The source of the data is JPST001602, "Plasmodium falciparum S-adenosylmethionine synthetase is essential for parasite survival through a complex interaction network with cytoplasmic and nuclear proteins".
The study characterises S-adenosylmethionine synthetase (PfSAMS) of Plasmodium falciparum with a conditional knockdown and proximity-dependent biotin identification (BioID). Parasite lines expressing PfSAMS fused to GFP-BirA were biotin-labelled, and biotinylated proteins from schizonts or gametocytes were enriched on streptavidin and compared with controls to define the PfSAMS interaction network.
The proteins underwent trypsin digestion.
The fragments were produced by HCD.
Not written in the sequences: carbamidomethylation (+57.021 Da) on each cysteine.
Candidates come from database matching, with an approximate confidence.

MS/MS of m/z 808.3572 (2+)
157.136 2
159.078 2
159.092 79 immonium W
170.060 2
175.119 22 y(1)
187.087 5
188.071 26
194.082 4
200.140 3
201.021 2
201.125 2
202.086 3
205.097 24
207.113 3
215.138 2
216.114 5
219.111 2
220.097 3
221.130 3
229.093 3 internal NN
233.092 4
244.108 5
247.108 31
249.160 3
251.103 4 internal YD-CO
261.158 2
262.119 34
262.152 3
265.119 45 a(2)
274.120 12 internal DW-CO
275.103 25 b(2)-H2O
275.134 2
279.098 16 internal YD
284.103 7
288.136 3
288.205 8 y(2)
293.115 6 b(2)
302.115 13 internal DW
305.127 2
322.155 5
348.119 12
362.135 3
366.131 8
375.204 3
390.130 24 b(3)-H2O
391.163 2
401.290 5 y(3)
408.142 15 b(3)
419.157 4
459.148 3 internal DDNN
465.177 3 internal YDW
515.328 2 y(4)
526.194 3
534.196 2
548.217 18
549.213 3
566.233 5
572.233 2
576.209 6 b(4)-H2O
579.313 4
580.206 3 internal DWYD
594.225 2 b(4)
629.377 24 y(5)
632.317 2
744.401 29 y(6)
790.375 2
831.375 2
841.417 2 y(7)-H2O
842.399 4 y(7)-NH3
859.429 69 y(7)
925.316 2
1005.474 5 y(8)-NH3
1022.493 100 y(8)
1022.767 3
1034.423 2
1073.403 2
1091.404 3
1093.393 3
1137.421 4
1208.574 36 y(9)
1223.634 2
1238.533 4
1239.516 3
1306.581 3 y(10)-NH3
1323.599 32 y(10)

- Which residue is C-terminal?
  R, arginine.

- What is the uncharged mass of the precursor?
  That works out to 1614.700 Da: (m/z − 1.00728) × 2.

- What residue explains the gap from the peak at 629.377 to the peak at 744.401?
  Delta = 115.024; match: aspartate (D) (residue mass 115.027).

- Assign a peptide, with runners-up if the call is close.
  EYDWYDDNNIIR
Match probability: 0.99
Next best: none in contention

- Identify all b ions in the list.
  b2, b3 and b4.

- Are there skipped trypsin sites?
  No.